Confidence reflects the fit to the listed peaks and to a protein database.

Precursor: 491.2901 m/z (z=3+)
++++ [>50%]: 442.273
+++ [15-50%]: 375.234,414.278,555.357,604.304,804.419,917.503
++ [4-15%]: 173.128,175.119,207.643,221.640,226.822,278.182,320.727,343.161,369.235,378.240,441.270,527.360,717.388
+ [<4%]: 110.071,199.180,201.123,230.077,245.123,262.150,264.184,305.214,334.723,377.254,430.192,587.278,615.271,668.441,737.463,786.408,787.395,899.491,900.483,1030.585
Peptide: [+304.2071]-HIISINDLSR, near certain, 99%
PTMs: a TMTpro tag on the N-terminus
Precursor mass error: +0.4 ppm
Bond coverage: 8 of 9
Precursor neutral mass: 1470.848 Da
Order not shown by the fragments: N6-D7
Matched peaks: imm(H) (110.071), internal IS-CO (173.128), y1 (175.119), internal IS (201.123), b1^2 (221.640), internal ND (230.077), y2-NH3 (245.123), y2 (262.150), b2^2 (278.182), intact tag (305.214), b3^2 (334.723), internal IND (343.161), b4-H2O^2 (369.235), y3 (375.234), b4^2 (378.240), a1 (414.278), internal SIND (430.192), b1 (442.273), a2 (527.360), b2 (555.357), y5-NH3 (587.278), y5 (604.304), b3 (668.441), y6 (717.388), b4-H2O (737.463), y7-H2O (786.408), y7-NH3 (787.395), y7 (804.419), y8-H2O (899.491), y8-NH3 (900.483), y8 (917.503), y9 (1030.585)

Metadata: Digestion enzyme: trypsin. The instrument in this experiment was Orbitrap Fusion Lumos.